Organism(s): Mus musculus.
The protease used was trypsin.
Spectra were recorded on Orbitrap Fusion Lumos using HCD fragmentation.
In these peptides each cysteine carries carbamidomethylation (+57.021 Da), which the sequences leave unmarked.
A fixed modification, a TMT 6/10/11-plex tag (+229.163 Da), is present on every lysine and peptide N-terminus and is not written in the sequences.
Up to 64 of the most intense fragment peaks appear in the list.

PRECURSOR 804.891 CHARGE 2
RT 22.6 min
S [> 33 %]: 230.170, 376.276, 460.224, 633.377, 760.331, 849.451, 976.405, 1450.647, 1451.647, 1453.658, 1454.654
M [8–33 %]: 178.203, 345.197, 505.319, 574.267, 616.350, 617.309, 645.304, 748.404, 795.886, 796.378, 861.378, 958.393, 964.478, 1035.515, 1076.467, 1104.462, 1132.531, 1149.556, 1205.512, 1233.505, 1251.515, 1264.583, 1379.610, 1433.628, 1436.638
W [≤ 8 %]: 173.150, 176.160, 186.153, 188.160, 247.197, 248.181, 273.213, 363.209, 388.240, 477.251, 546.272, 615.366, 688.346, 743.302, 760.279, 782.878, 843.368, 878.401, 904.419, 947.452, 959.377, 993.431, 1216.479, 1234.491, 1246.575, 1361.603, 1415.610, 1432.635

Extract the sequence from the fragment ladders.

Precursor m/z = 804.891, charge = 2+, neutral mass = 1607.767 Da.

Stepping through the y ions from the C-terminus, beginning from water plus a proton (19.018):
y1 376.276: +357.258 = K(+229.16)
y2 505.319: +129.043 = E
y3 633.377: +128.058 = Q
y4 748.404: +115.027 = D
y5 849.451: +101.047 = T
y6 964.478: +115.027 = D
y7 1035.515: +71.037 = A
y8 1149.556: +114.041 = N
y9 1264.583: +115.027 = D
Gap between the last y ion and the whole peptide (MH+): 344.19 = D with the terminal +229.16

b ions: N-terminus first, starting mass one proton (1.007):
b1 345.197: +344.190 = D with the terminal +229.16
b2 460.224: +115.027 = D
b3 574.267: +114.043 = N
b4 645.304: +71.037 = A
b5 760.331: +115.027 = D
b6 861.378: +101.047 = T
b7 976.405: +115.027 = D
b8 1104.462: +128.057 = Q
b9 1233.505: +129.043 = E
From the last b ion to the whole peptide (MH+, less water): 357.26 = K(+229.16)

Matched peptide: DDNADTDQEK. Calculated mass: 1607.768 Da.

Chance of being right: 0.99
Fragment matches:
  376.276 y1 +K
  505.319 y2 +E
  633.377 y3 +Q
  748.404 y4 +D
  849.451 y5 +T
  964.478 y6 +D
  1035.515 y7 +A
  1149.556 y8 +N
  1264.583 y9 +D
  345.197 b1 +D
  460.224 b2 +D
  574.267 b3 +N
  645.304 b4 +A
  760.331 b5 +D
  861.378 b6 +T
  976.405 b7 +D
  1104.462 b8 +Q
  1233.505 b9 +E
  615.366 y3-18
  616.350 y3-17
  947.452 y6-17
  1132.531 y8-17
  1246.575 y9-18
  743.302 b5-17
  843.368 b6-18
  958.393 b7-18
  959.377 b7-17
  1216.479 b9-17
  546.272 a3
  617.309 a4
  1076.467 a8
  1205.512 a9
  795.886 parent-18^2
  796.378 parent-17^2
  230.170 intact tag